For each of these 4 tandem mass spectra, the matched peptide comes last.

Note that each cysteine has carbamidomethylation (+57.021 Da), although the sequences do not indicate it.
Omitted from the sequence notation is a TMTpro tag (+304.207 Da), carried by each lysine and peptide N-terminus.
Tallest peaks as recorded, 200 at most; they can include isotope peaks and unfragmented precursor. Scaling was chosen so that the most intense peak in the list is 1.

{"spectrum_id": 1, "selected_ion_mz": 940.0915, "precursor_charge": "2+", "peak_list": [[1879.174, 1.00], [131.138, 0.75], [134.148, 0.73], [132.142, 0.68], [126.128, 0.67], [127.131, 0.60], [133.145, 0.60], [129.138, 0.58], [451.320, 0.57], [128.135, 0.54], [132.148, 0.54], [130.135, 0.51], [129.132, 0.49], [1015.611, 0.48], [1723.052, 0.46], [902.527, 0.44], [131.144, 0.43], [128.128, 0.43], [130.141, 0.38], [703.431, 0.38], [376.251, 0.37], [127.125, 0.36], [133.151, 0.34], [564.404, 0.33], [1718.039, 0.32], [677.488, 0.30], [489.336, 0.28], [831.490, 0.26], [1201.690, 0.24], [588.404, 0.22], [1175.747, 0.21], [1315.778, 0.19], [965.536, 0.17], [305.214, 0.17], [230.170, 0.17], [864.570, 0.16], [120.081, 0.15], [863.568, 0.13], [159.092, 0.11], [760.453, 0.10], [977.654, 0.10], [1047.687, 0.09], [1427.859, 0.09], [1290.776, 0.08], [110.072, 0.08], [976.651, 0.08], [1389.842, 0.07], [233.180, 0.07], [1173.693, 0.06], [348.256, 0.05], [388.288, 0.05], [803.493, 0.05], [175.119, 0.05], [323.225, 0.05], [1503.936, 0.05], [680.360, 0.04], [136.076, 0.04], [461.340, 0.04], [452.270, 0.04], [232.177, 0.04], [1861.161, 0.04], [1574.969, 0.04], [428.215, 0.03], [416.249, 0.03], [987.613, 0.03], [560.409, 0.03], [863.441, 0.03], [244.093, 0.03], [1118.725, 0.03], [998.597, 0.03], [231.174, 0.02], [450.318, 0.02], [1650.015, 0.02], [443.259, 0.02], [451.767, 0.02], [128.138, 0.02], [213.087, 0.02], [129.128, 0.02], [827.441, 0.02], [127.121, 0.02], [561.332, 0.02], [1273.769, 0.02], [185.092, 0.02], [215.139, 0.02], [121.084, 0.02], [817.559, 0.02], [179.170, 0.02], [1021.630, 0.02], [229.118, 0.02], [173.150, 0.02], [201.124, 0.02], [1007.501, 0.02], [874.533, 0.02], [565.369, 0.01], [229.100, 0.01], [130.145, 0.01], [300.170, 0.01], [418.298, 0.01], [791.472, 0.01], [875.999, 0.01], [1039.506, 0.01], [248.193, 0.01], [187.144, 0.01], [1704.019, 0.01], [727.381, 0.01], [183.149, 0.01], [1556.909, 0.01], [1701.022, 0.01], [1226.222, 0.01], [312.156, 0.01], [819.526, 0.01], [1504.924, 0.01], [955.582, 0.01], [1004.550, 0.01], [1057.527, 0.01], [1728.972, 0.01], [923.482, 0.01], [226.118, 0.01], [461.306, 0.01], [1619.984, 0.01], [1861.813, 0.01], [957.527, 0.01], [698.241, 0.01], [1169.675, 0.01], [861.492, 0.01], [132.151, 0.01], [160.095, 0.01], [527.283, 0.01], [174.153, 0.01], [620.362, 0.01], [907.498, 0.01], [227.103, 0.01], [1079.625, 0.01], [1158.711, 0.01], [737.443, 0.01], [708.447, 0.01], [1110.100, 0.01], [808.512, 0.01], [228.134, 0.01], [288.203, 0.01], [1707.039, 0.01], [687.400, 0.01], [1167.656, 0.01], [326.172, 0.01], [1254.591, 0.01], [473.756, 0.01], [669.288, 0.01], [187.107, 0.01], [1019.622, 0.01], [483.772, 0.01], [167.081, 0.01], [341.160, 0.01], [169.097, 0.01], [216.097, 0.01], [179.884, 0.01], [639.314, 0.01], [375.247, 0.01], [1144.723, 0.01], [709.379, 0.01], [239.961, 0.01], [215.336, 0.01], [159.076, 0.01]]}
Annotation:
451.320	y1 +K
564.404	y2 +L
677.488	y3 +L
863.568	y4 +W
976.651	y5 +L
1047.687	y6 +A
1118.725	y7 +A
1175.747	y8 +G
1290.776	y9 +D
1389.842	y10 +V
376.251	b1 +A
489.336	b2 +L
588.404	b3 +V
703.431	b4 +D
760.453	b5 +G
831.490	b6 +A
902.527	b7 +A
1015.611	b8 +L
1201.690	b9 +W
1427.859	b11 +LL
1158.711	y8-NH3
348.256	a1
461.340	a2
560.409	a3
803.493	a6
874.533	a7
987.613	a8
1173.693	a9
244.093	DGA internal
300.170	LW internal
159.092	immonium W
305.214	intact tag
126.128	reporter ion
127.121	reporter ion
127.125	reporter ion
127.131	reporter ion
128.128	reporter ion
128.135	reporter ion
128.138	reporter ion
129.128	reporter ion
129.132	reporter ion
129.138	reporter ion
130.135	reporter ion
130.141	reporter ion
130.145	reporter ion
131.138	reporter ion
131.144	reporter ion
132.142	reporter ion
132.148	reporter ion
132.151	reporter ion
133.145	reporter ion
133.151	reporter ion
134.148	reporter ion
160.095	immonium W isotope
864.570	y4 isotope
977.654	y5 isotope
Candidates: {"ALVDGAALWLLK with an M+1 precursor": "confident"}
Backbone bonds with an ion: 11 of 11
Neutral mass: 1878.168 Da (M+1 peak)

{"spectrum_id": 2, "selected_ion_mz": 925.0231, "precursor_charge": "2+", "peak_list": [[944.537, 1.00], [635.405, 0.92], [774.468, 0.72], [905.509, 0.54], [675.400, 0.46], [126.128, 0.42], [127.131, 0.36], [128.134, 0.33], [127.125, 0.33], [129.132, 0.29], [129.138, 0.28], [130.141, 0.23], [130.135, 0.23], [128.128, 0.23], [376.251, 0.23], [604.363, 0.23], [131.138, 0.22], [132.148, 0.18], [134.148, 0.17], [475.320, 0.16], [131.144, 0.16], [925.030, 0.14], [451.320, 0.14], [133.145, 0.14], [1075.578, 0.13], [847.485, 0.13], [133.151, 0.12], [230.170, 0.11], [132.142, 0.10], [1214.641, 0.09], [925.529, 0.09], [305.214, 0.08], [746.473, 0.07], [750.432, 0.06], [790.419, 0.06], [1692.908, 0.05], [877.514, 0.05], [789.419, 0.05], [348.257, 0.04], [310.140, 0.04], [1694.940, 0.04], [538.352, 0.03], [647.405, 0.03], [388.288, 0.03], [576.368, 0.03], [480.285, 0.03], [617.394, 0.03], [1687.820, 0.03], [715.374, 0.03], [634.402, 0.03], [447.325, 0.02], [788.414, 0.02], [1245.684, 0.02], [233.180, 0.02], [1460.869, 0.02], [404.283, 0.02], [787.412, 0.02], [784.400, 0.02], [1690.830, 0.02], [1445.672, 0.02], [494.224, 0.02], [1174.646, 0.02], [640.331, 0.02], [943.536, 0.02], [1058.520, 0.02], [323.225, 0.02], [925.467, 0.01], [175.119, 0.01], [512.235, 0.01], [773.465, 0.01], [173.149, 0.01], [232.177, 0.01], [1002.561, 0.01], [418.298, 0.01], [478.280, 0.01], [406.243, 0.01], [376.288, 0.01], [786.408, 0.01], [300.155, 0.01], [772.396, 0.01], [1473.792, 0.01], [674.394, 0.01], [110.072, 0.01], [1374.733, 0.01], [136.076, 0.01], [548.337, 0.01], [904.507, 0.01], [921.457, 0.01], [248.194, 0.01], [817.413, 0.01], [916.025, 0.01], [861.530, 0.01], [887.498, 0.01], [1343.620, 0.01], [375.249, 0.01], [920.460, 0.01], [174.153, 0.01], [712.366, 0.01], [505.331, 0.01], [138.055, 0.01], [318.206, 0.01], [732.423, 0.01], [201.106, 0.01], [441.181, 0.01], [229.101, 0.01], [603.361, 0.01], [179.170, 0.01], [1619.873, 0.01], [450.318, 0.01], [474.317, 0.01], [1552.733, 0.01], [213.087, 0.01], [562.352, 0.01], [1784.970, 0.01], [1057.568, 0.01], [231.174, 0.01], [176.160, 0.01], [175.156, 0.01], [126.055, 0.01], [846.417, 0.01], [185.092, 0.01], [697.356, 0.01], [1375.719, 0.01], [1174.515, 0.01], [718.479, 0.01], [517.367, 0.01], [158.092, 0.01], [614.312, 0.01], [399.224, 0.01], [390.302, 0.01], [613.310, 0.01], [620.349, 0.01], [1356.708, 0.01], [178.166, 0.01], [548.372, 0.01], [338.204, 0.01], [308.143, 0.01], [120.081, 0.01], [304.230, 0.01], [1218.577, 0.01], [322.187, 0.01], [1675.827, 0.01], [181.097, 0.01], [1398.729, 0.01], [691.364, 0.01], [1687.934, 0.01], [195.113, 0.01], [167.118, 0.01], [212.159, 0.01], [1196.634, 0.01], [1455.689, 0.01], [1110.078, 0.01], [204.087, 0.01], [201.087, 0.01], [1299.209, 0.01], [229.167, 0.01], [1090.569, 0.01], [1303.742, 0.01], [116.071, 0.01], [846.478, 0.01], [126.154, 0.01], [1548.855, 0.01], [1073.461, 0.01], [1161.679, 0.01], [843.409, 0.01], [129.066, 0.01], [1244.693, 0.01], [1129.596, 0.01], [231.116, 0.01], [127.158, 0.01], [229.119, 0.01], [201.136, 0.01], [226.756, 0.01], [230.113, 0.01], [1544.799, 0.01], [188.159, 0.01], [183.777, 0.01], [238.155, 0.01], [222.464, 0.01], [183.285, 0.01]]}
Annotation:
451.320	y1 +K
538.352	y2 +S
635.405	y3 +P
750.432	y4 +D
847.485	y5 +P
944.537	y6 +P
1075.578	y7 +M
1174.646	y8 +V
1245.684	y9 +A
1374.733	y10 +E
1473.792	y11 +V
376.251	b1 +A
475.320	b2 +V
604.363	b3 +E
675.400	b4 +A
774.468	b5 +V
905.509	b6 +M
1002.561	b7 +P
1214.641	b9 +PD
1398.729	b11 +PS
617.394	y3-H2O
732.423	y4-H2O
1057.568	y7-H2O
1356.708	y10-H2O
887.498	b6-H2O
1196.634	b9-H2O
348.257	a1
447.325	a2
576.368	a3
647.405	a4
746.473	a5
877.514	a6
916.025	parent-H2O^2
167.118	PP-CO internal
185.092	PS internal
195.113	PP internal
201.087	EA internal
201.106	MP-CO internal
213.087	PD internal
229.101	MP internal
229.119	VE internal
231.116	VM internal
300.155	VEA internal
310.140	PPD internal
399.224	VEAV internal
441.181	MPPD internal
494.224	PPDPS internal
305.214	intact tag
126.128	reporter ion
127.125	reporter ion
127.131	reporter ion
128.128	reporter ion
128.134	reporter ion
129.132	reporter ion
129.138	reporter ion
130.135	reporter ion
130.141	reporter ion
131.138	reporter ion
131.144	reporter ion
132.142	reporter ion
132.148	reporter ion
133.145	reporter ion
133.151	reporter ion
134.148	reporter ion
Candidates: {"AVEAVMPPDPSK": "confident"}
Precursor mass error: +0.2 ppm
Backbone bonds with an ion: 11 of 11
Neutral mass: 1848.032 Da

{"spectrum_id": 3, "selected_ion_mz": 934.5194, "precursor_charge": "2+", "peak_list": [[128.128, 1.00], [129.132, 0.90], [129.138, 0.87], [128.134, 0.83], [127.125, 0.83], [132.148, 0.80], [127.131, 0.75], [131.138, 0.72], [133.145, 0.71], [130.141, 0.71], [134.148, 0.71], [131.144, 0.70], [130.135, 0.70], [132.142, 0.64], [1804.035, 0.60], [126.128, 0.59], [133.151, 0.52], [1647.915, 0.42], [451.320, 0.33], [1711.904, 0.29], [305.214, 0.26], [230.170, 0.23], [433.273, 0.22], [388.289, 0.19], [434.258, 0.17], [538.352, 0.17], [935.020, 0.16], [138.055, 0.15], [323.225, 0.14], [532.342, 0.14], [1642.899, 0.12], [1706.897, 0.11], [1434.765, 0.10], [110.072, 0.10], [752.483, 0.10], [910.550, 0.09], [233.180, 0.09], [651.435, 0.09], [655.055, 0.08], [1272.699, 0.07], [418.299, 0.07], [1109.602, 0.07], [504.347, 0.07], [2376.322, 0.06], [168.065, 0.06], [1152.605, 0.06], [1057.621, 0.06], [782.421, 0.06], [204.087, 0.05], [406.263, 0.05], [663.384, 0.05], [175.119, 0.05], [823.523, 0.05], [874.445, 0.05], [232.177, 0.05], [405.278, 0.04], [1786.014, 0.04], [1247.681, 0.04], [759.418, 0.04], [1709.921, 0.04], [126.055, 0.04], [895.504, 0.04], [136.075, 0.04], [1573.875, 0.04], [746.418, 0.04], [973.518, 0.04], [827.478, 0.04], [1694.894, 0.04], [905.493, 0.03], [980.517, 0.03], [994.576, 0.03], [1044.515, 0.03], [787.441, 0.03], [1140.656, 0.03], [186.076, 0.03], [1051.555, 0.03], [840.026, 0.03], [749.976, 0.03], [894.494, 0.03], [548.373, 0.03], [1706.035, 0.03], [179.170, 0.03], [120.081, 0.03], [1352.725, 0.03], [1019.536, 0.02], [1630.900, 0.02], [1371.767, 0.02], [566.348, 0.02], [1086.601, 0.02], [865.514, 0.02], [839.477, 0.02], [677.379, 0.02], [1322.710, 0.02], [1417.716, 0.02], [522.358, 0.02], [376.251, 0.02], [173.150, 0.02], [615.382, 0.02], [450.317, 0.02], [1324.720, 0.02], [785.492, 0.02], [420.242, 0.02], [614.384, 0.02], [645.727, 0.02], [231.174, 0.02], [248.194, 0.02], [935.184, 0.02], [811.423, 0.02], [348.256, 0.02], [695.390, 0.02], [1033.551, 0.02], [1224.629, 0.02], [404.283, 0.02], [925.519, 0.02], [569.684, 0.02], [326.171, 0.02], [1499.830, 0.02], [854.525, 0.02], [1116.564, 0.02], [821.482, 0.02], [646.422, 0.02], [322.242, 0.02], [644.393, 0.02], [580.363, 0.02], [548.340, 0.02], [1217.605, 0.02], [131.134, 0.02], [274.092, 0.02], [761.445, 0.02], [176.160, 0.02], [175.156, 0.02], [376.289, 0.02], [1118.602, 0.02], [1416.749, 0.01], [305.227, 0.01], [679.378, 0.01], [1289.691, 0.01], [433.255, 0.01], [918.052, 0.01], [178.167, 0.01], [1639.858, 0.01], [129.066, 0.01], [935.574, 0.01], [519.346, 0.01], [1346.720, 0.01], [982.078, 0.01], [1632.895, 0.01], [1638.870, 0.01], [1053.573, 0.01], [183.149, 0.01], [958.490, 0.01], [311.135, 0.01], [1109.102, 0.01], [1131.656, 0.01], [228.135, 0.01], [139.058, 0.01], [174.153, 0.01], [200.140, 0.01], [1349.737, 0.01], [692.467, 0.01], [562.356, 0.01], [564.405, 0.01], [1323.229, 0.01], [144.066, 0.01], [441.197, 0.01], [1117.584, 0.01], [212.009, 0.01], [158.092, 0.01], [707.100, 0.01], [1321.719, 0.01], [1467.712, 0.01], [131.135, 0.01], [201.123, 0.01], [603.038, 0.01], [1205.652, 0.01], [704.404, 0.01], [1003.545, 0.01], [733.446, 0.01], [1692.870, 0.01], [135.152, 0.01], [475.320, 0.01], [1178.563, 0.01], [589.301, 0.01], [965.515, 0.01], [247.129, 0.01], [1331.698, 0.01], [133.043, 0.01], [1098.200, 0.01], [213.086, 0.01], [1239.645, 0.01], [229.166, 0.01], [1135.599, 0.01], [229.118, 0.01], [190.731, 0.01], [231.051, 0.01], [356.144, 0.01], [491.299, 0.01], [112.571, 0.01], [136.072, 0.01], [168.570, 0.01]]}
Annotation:
451.320	y1 +K
538.352	y2 +S
651.435	y3 +L
752.483	y4 +T
823.523	y5 +A
910.550	y6 +S
1057.621	y7 +F
1434.765	y10 +VMM(ox)
433.273	b1 +Q
532.342	b2 +V
663.384	b3 +M
1044.515	b6 +M(ox)FS
1140.656	y8-CH4SO
1416.749	y10-H2O
746.418	b4-CH4SO
980.517	b6-CH4SO
1051.555	b7-CH4SO
1152.605	b8-CH4SO
1352.725	b10-CH4SO
405.278	a1
504.347	a2
120.081	immonium F
305.214	intact tag
126.128	reporter ion
127.125	reporter ion
127.131	reporter ion
128.128	reporter ion
128.134	reporter ion
129.132	reporter ion
129.138	reporter ion
130.135	reporter ion
130.141	reporter ion
131.134	reporter ion
131.135	reporter ion
131.138	reporter ion
131.144	reporter ion
132.142	reporter ion
132.148	reporter ion
133.145	reporter ion
133.151	reporter ion
134.148	reporter ion
135.152	reporter ion
Candidates: {"QVMM(ox)FSATLSK with an M+1 precursor": "confident"}
Backbone bonds with an ion: 10 of 10
Neutral mass: 1867.024 Da (M+1 peak)
Likely co-fragmented peptide: EPIDDVLSEDK, charge 2, m/z 934.51; its peaks: y2 566.348, b3 644.393, y3 695.390, b4 759.418, y4 782.421, b5 874.445, y5 895.504, b6 973.518, y6 994.576, b7 1086.601, y7 1109.602, y8 1224.629

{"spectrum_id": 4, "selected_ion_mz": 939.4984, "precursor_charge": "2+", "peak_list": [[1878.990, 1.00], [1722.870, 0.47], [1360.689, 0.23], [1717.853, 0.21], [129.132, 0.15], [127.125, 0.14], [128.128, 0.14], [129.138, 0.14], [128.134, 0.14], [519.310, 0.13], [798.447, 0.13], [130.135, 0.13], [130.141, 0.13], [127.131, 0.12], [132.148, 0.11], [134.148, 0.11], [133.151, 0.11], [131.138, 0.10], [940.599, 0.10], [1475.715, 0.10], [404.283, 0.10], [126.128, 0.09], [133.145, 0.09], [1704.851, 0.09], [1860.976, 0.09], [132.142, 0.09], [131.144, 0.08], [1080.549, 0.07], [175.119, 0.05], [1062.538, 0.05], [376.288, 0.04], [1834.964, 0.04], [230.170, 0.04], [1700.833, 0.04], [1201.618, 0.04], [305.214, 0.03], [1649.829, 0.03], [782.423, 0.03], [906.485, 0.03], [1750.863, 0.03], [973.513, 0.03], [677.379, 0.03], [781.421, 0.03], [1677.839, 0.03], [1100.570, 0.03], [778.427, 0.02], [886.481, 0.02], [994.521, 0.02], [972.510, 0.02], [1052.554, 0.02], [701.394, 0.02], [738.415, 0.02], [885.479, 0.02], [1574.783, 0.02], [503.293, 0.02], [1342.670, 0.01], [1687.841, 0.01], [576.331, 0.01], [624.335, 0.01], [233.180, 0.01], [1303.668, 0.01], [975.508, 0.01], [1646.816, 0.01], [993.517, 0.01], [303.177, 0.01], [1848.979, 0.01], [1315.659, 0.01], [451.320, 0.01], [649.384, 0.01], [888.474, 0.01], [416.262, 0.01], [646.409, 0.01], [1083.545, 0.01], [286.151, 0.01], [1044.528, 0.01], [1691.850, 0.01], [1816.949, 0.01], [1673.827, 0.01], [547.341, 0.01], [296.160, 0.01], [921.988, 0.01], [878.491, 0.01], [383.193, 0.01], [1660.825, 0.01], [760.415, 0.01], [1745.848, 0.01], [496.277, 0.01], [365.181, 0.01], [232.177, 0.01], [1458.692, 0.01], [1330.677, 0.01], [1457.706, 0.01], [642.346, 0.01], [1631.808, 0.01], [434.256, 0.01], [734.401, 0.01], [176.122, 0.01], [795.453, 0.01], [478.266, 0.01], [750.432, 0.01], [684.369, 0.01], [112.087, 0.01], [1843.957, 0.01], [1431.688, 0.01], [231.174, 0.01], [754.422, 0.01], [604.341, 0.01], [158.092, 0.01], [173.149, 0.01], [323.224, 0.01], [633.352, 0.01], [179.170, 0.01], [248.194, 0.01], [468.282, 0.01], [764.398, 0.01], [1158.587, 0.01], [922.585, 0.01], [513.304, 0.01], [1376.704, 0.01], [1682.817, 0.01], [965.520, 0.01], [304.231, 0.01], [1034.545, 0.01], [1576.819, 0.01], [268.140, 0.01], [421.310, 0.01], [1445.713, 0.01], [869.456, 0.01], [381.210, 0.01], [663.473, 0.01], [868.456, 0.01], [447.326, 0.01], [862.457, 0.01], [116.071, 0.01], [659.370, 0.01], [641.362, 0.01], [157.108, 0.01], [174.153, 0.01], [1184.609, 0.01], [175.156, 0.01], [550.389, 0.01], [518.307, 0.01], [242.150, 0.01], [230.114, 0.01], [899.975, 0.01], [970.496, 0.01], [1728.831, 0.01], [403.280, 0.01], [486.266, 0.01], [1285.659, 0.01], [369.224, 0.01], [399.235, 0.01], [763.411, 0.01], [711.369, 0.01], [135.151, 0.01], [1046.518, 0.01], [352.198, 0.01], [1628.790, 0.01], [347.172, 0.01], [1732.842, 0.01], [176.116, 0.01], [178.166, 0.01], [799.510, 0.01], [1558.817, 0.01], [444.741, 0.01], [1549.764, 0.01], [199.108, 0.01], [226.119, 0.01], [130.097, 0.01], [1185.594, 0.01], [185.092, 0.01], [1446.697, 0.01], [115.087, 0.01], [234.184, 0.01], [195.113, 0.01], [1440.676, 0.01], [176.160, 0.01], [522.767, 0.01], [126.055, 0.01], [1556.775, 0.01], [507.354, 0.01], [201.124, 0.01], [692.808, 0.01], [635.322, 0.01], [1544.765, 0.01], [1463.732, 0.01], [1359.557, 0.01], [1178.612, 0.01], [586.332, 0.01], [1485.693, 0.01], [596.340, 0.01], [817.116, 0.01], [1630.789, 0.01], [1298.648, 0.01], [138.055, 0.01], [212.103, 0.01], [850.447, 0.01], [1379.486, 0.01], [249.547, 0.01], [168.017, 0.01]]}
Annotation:
175.119	y1 +R
303.177	y2 +Q
416.262	y3 +L
503.293	y4 +S
604.341	y5 +T
701.394	y6 +P
798.447	y7 +P
885.479	y8 +S
972.510	y9 +S
1100.570	y10 +Q
1201.618	y11 +T
404.283	b1 +V
519.310	b2 +N(deam)
576.331	b3 +G
677.379	b4 +T
778.427	b5 +T
906.485	b6 +Q
993.517	b7 +S
1080.549	b8 +S
157.108	y1-H2O
158.092	y1-NH3
286.151	y2-NH3
399.235	y3-NH3
486.266	y4-NH3
586.332	y5-H2O
684.369	y6-NH3
781.421	y7-NH3
868.456	y8-NH3
1083.545	y10-NH3
1342.670	y13-NH3
659.370	b4-H2O
760.415	b5-H2O
888.474	b6-H2O
975.508	b7-H2O
1062.538	b8-H2O
1445.713	b12-NH3
376.288	a1
649.384	a4
750.432	a5
878.491	a6
965.520	a7
1052.554	a8
296.160	PPT internal
383.193	SPPT internal
496.277	PPTSL internal
624.335	PPTSLQ internal
112.087	immonium R-NH3
305.214	intact tag
126.128	reporter ion
127.125	reporter ion
127.131	reporter ion
128.128	reporter ion
128.134	reporter ion
129.132	reporter ion
129.138	reporter ion
130.135	reporter ion
130.141	reporter ion
131.138	reporter ion
131.144	reporter ion
132.142	reporter ion
132.148	reporter ion
133.145	reporter ion
133.151	reporter ion
134.148	reporter ion
135.151	reporter ion
176.122	y1 isotope
869.456	y8-NH3 isotope
Candidates: {"VN(deam)GTTQSSPPTSLQR": "confident"}
Precursor mass error: +0.4 ppm
Backbone bonds with an ion: 14 of 14
Neutral mass: 1876.982 Da

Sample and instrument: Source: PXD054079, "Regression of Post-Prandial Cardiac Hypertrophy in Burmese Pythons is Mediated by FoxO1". Sample from Python bivittatus. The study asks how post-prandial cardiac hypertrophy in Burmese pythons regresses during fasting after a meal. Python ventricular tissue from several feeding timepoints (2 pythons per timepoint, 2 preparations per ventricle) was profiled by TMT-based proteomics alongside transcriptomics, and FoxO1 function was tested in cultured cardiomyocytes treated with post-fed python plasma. Protease for the digest: trypsin. Measurements were performed with Q Exactive HF-X as the instrument. These are deconvoluted peaks, so an ion of higher charge, the precursor included, can appear at its 1+ m/z.